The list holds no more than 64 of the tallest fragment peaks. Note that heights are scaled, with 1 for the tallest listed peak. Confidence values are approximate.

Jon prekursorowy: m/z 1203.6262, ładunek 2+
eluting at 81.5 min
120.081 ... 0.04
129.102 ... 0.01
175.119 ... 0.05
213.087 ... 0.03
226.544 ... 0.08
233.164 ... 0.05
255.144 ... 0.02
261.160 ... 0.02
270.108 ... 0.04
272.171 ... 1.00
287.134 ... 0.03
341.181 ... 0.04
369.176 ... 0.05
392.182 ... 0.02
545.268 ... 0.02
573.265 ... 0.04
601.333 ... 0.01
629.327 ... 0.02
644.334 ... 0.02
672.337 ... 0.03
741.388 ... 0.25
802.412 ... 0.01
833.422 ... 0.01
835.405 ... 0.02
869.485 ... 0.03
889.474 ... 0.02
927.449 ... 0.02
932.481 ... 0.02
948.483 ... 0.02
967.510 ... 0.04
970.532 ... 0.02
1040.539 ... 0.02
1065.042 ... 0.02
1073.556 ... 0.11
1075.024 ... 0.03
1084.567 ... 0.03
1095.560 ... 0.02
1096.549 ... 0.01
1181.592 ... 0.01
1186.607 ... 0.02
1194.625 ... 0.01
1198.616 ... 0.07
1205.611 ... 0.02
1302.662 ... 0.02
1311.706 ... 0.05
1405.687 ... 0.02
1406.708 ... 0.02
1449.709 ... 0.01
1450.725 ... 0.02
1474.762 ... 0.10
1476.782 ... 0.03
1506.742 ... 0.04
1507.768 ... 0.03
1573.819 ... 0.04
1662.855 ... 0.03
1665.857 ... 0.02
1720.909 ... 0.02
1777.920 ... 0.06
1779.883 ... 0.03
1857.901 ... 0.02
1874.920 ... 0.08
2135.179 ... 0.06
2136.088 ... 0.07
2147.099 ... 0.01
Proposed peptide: FLPDGVGFVYLNNTKPGLSDPR, 99%
Mods: none
Molecular formula: C111H168N28O32
Calculated monoisotopic mass: 2405.2379 Da
Precursor mass error: -0.0 ppm
Intensity explained: 73%
Backbone bonds with an ion: 15 of 21
Protein: ABC-type dipeptide transport system, periplasmic component (Ferpe_0409, H9UAK6)
Residues: 280-301
Taxon: Fervidobacterium pennivorans
Cleavage: one end was not made by the enzyme
Residues whose order the peaks leave open: F1-L2, P3-D4, G5-V6, G17-D20
Marked peaks:
120.081 ... 0.04 immonium F
129.102 ... 0.01 unknown
175.119 ... 0.05 y1+
213.087 ... 0.03 PD internal
226.544 ... 0.08 unknown
233.164 ... 0.05 a2+
255.144 ... 0.02 y2-NH3+
261.160 ... 0.02 b2+
270.108 ... 0.04 PDG internal
272.171 ... 1.00 y2+
287.134 ... 0.03 unknown
341.181 ... 0.04 unknown
369.176 ... 0.05 PDGV internal
392.182 ... 0.02 unknown
545.268 ... 0.02 unknown
573.265 ... 0.04 PDGVGF internal
601.333 ... 0.01 a6+
629.327 ... 0.02 b6+
644.334 ... 0.02 y6+
672.337 ... 0.03 unknown
741.388 ... 0.25 y7+
802.412 ... 0.01 unknown
833.422 ... 0.01 b8+
835.405 ... 0.02 unknown
869.485 ... 0.03 y8+
889.474 ... 0.02 y16++
927.449 ... 0.02 unknown
932.481 ... 0.02 b9+
948.483 ... 0.02 unknown
967.510 ... 0.04 y18++
970.532 ... 0.02 y9+
1040.539 ... 0.02 unknown
1065.042 ... 0.02 y20-NH3++
1073.556 ... 0.11 y20++
1075.024 ... 0.03 unknown
1084.567 ... 0.03 y10+
1095.560 ... 0.02 b10+
1096.549 ... 0.01 unknown
1181.592 ... 0.01 y11-NH3+
1186.607 ... 0.02 unknown
1194.625 ... 0.01 precursor-H2O++
1198.616 ... 0.07 y11+
1205.611 ... 0.02 unknown
1302.662 ... 0.02 unknown
1311.706 ... 0.05 y12+
1405.687 ... 0.02 unknown
1406.708 ... 0.02 unknown
1449.709 ... 0.01 unknown
1450.725 ... 0.02 unknown
1474.762 ... 0.10 y13+
1476.782 ... 0.03 unknown
1506.742 ... 0.04 unknown
1507.768 ... 0.03 unknown
1573.819 ... 0.04 y14+
1662.855 ... 0.03 unknown
1665.857 ... 0.02 b15+
1720.909 ... 0.02 y15+
1777.920 ... 0.06 y16+
1779.883 ... 0.03 unknown
1857.901 ... 0.02 unknown
1874.920 ... 0.08 unknown
2135.179 ... 0.06 unknown
2136.088 ... 0.07 unknown
2147.099 ... 0.01 unknown

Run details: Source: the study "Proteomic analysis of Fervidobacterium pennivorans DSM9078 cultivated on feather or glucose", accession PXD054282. organism=Fervidobacterium pennivorans DSM 9078. The study asks which enzymes the thermophilic anaerobe Fervidobacterium pennivorans DSM 9078 uses to degrade chicken feather keratin. Cells were grown with feather or glucose as the sole carbon source, and both the cellular proteome and the exoproteome were analysed by label-free shotgun proteomics. Sample details: strain: DSM 9078; genome: CP003260. Digestion protease: trypsin. Instrument | Orbitrap Exploris 480.